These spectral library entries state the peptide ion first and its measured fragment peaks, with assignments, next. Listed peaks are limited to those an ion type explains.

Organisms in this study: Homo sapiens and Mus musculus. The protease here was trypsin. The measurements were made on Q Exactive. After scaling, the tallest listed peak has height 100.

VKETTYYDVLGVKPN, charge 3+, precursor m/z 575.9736
133.061	2	y1
136.076	38	Y immonium
171.113	2	LG internal
185.165	21	VL-CO internal
187.108	6	DV-CO internal
213.088	5	y2-NH3
213.160	6	VL internal
215.103	2	DV internal
226.154	3	KP internal
228.171	9	b2
230.113	65	y2
279.099	9	YD internal
285.191	6	GVK internal
314.196	3	y6++
357.212	3	b3
358.209	21	y3
382.244	2	GVKP internal
385.210	2	DVLG internal
398.278	3	LGVK internal
440.247	2	b4-H2O
442.163	3	YYD internal
457.276	8	y4
497.273	6	y5-NH3
514.299	100	y5
559.304	2	b5
610.358	2	y6-NH3
627.384	51	y6
704.361	8	b6-H2O
722.373	13	b6
1000.464	49	b8
1099.533	12	b9
Confidence: 0.98